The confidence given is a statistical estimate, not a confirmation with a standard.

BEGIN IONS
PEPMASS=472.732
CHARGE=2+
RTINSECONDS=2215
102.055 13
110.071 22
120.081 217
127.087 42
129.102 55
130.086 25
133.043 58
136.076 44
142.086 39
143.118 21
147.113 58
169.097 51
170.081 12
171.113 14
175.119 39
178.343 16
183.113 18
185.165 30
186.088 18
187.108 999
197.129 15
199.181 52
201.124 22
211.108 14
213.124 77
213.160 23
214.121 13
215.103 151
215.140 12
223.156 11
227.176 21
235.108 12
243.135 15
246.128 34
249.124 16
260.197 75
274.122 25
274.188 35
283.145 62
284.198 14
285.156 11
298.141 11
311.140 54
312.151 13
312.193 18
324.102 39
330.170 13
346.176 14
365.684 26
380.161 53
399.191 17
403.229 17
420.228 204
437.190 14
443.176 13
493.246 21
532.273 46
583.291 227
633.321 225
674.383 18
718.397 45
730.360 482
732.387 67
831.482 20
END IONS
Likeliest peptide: DVFYC[Carbamidomethyl]LK 0.98
Molecular formula: C44H65N9O12S; Theoretical neutral mass: 943.4473 Da; Share of listed intensity explained: 68%; Bonds covered: 5 of 6; Specificity: one end was not made by the enzyme
Explained peaks: y1 +K = 147.113, y2 +L = 260.197, y3 +C[Carbamidomethyl] = 420.228, y4 +Y = 583.291, y5 +F = 730.360, y5^2+ = 365.684, b2 +DV = 215.103, y1-H2O = 129.102, y1-NH3 = 130.086, a2 = 187.108, internal-C[Carbamidomethyl]L-CO = 246.128, internal-C[Carbamidomethyl]L = 274.122, internal-FY-CO = 283.145, internal-FY = 311.140, internal-YC[Carbamidomethyl] = 324.102, Imm-F = 120.081, Imm-C(cam) = 133.043, Imm-Y = 136.076

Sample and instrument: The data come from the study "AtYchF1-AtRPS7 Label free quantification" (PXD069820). Organism: Arabidopsis thaliana. Recorded for this sample: material: whole seedlings; time: 11 days old. The peptides come from proteins digested with trypsin. Which instrument and fragmentation? Orbitrap Fusion Lumos and HCD.